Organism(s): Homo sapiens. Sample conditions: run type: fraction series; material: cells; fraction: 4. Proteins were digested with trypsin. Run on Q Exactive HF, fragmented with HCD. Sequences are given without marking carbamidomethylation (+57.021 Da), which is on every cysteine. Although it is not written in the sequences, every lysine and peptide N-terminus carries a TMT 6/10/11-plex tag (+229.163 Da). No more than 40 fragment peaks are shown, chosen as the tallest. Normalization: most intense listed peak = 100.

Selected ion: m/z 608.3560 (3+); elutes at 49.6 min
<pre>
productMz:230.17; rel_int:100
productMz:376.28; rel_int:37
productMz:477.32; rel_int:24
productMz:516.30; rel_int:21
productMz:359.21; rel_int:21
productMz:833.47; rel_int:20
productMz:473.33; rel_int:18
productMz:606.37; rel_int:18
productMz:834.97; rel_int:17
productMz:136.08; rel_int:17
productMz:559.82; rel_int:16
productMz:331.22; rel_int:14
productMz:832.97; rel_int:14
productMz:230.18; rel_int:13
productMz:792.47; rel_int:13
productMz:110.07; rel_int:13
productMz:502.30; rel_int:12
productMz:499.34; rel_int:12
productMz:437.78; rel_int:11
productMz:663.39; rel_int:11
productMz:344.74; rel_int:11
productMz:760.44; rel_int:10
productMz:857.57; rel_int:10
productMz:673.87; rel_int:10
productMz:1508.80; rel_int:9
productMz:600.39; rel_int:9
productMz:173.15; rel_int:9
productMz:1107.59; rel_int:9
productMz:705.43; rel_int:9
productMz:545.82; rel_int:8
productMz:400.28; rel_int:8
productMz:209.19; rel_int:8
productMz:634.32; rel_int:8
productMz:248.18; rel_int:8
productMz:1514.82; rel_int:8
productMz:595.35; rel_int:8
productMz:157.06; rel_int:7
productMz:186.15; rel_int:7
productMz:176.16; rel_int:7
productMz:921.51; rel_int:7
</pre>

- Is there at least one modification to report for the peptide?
  No, nothing to report.

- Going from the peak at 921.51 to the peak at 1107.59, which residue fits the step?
  For a gap of 186.08, the match is tryptophan (W), with residue mass 186.08.

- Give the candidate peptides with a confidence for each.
  EKWESVETK
Confidence: confident, 99%
Other possibilities: nothing close

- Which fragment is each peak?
  - whole tag, 230.17
- a(1), 331.22
- b(1), 359.21
- y(1), 376.28
- y(2), 477.32
- b(4)++, 516.30
- b(5)++, 559.82
- y(3), 606.37
- b(7)++, 673.87
- y(4), 705.43
- y(5), 792.47
- y(6), 921.51
- y(7), 1107.59

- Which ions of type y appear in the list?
  y1, y2, y3, y4, y5, y6 and y7.

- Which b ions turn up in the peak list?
  b1, b4, b5 and b7.

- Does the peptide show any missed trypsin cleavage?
  1, after K2.